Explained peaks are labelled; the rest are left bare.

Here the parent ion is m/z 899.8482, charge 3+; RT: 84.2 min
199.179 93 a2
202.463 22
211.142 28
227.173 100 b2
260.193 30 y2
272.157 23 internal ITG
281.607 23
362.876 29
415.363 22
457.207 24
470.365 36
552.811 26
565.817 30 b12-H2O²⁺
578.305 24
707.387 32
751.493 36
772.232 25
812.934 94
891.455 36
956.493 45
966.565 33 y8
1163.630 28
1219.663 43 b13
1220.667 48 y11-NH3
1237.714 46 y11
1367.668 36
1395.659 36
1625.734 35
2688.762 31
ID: ILITGAHGQLGSALQSALSQHQLILK [uncertain]

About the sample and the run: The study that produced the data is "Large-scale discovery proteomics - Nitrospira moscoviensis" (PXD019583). Species sampled: Nitrospira moscoviensis. Recorded for this sample: run type: fraction series; strain: M-1; genome: NZ_CP011801.1; material: cells; medium: NOB mineral salts medium with nitrite; setting: membrane bioreactor, steady state; extract: soluble protein fraction, high pH reversed-phase fractionated; fraction: high pH fraction 8. Digestion: trypsin. Measured on Q Exactive.